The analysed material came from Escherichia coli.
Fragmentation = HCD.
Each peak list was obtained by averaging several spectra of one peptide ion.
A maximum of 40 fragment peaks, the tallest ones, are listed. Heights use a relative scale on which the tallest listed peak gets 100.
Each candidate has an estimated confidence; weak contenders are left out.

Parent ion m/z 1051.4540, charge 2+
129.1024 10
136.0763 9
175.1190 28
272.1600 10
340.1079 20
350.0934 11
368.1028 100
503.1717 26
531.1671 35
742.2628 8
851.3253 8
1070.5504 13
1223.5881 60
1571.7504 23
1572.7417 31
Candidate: C(+39.99)SHYPNHPLWYTLC(+57.02)DR
Match confidence: 90%
Mods: cyclised carbamidomethylation on C1 and carbamidomethylation on C14
Explained intensity: 89%
Cleavages seen: 5 of 15
From protein: Beta-galactosidase (lacZ, P00722)
Protein's organism: Escherichia coli
Annotated peaks:
129.1024 10 unknown
136.0763 9 immonium Y
175.1190 28 y1
272.1600 10 unknown
340.1079 20 a3
350.0934 11 b3-H2O
368.1028 100 b3
503.1717 26 a4
531.1671 35 b4
742.2628 8 b6
851.3253 8 unknown
1070.5504 13 unknown
1223.5881 60 y9
1571.7504 23 y12
1572.7417 31 y12 M+1